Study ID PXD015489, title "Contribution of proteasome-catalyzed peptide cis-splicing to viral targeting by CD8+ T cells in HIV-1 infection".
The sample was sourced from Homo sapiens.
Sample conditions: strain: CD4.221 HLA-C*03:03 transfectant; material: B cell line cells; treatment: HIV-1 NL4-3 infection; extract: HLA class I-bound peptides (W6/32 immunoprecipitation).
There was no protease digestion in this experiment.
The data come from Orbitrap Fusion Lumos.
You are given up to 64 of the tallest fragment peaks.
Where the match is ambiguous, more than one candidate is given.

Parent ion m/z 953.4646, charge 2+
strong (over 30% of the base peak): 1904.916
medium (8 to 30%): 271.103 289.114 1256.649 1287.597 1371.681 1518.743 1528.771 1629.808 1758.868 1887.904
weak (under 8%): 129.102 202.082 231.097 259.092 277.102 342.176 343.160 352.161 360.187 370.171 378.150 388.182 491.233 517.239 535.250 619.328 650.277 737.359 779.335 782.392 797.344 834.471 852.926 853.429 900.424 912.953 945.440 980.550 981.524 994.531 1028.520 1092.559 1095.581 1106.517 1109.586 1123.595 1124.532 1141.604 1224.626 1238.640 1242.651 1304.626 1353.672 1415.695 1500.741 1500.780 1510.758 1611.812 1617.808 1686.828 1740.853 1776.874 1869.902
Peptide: SNSVFDFQKAYKLTEE
Conf.: 0.99
Other possibilities: none
Mods: none | Error: -0.5 ppm | Explained intensity: 58% | Bonds covered: 14 of 15 | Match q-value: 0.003 | Source protein: Deoxyribonuclease gamma (DNASE1L3, Q13609) | Species: Homo sapiens | Order not fixed by the main ion series: S1-N2
Peak identities: 1518.743 = y12, 1528.771 = b13, 1371.681 = y11, 1287.597 = b11, 1256.649 = y10, 271.103 = b3-H2O, 289.114 = b3, 1758.868 = b15, 370.171 = b4-H2O, 853.429 = y7, 1124.532 = b10, 1510.758 = b13-H2O, 981.524 = y8, 1415.695 = b12, 619.328 = y5, 202.082 = b2, 782.392 = y6, 1109.586 = y9, 1617.808 = y13, 852.926 = y14++, 1611.812 = b14-H2O, 231.097 = int. TE, 388.182 = b4, 259.092 = y2-H2O, 1500.741 = y12-H2O, 1353.672 = y11-H2O, 378.150 = y3, 1740.853 = b15-H2O, 1500.780 = a13, 650.277 = b6, 491.233 = y4, 1106.517 = b10-H2O, 1092.559 = y9-NH3, 1686.828 = y14-H2O, 277.102 = y2, 779.335 = b7-H2O, 360.187 = a4, 535.250 = b5, 517.239 = b5-H2O, 1238.640 = y10-H2O, 797.344 = b7